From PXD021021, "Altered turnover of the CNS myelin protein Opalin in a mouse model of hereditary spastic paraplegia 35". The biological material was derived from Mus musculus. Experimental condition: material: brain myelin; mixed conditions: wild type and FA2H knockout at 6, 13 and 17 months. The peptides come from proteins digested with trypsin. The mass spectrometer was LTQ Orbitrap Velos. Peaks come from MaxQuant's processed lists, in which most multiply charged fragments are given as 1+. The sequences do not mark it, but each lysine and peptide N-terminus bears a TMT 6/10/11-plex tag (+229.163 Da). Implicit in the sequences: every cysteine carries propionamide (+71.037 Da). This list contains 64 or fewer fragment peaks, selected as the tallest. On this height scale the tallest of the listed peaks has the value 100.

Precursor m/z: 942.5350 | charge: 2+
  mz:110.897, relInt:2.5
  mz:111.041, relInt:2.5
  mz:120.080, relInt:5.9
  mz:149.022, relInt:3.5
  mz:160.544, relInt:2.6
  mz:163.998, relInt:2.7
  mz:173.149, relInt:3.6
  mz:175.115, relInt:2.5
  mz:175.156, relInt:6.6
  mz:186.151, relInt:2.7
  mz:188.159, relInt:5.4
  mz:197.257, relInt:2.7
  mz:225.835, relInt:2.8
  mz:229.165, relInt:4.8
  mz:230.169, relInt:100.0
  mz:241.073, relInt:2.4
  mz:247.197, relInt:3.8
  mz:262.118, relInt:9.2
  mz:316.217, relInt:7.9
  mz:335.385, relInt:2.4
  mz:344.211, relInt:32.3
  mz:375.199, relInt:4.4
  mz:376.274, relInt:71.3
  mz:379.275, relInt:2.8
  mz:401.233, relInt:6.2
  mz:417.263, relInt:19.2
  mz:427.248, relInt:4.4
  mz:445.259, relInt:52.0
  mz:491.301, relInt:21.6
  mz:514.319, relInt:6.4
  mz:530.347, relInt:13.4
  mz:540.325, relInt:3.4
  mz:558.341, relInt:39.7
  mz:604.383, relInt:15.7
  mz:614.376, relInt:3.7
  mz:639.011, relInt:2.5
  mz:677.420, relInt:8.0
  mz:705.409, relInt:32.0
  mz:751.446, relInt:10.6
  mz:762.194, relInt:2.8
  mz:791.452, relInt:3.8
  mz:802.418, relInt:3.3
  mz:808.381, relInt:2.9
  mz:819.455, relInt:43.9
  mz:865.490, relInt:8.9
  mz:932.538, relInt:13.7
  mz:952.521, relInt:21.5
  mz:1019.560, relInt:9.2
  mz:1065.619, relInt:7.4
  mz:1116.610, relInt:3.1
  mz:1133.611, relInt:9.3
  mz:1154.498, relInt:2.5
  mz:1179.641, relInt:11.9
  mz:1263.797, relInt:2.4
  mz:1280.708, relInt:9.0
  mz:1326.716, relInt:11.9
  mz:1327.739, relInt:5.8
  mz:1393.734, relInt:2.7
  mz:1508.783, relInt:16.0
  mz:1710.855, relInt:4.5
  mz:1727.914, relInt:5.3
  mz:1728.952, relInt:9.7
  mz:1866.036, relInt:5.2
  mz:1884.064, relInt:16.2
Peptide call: NTLFNLSNFLDK (99%)
Chemical formula: C81[13C]8H140N18[15N]2O24
Monoisotopic mass: 1883.0558 Da
Explained intensity: 83%
Cleavages seen: 11 of 11
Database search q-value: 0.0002
Observed mass: 1883.055 Da
Order taken from the database: none
What each peak is:
mz,ion
120.080,immonium F
230.169,whole tag
262.118,int(FN)
316.217,a(1)
344.211,b(1)
375.199,int(LFN)
376.274,y(1)
417.263,a(2)
427.248,b(2)-H2O
445.259,b(2)
491.301,y(2)
530.347,a(3)
540.325,b(3)-H2O
558.341,b(3)
604.383,y(3)
677.420,a(4)
705.409,b(4)
751.446,y(4)
791.452,a(5)
802.418,b(5)-NH3
819.455,b(5)
865.490,y(5)
932.538,b(6)
952.521,y(6)
1019.560,b(7)
1065.619,y(7)
1133.611,b(8)
1179.641,y(8)
1326.716,y(9)
1508.783,b(11)
1884.064,prec